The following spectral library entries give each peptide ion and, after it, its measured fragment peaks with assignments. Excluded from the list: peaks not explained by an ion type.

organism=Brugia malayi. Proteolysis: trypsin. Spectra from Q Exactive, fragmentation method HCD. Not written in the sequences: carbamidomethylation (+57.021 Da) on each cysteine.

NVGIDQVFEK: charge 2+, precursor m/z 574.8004
101.0714 7 imm(Q)
120.0811 32 imm(F)
129.1025 10 y1-H2O
130.0865 9 y1-NH3
147.1130 11 y1
186.1239 100 a2
197.0924 8 b2-NH3
214.1188 31 b2
258.1448 10 y2-H2O
271.1401 9 b3
276.1555 6 y2
286.1398 4 internal GID
343.1617 5 internal DQV
423.2238 16 y3
650.3523 5 y5
878.4642 5 y7
935.4841 61 y8
Chance of being right: 0.99

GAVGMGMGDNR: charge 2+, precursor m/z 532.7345
101.0711 19 a2
104.0531 20 imm(M)
112.0869 8 imm(R-NH3)
129.0657 10 b2
129.1020 14 internal VG-CO
157.0970 10 internal VG
158.0923 10 y1-NH3
161.0740 12 internal GM-CO
175.1186 21 y1
189.0689 12 internal GM
210.1239 3 b3-H2O
228.1342 14 b3
246.0900 17 internal GMG
257.1596 6 a4
272.1349 23 y2-NH3
285.1546 12 b4
289.1611 73 y2
388.2006 3 a5
416.1956 8 b5
419.1693 3 y8^2
459.6959 2 y9-H2O^2
461.2093 24 y4
468.7043 22 y9^2
473.2167 2 b6
592.2491 15 y5
632.2437 3 y6-NH3
649.2704 100 y6
780.3108 24 y7
820.3129 6 y8-NH3
837.3322 96 y8
936.4023 7 y9
Chance of being right: 0.99

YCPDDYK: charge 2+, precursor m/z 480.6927
129.1022 13 y1-H2O
130.0863 3 y1-NH3
133.0429 2 imm(C(cam))
136.0756 100 imm(Y)
147.1127 14 y1
310.1756 22 y2
324.1007 16 b2
328.1137 25 internal PDD
425.2024 3 y3
488.1439 2 internal CPDD
491.1768 2 internal PDDY
540.2297 3 y4
619.2695 2 y5-H2O
637.2825 50 y5
797.3081 5 y6
Chance of being right: 0.99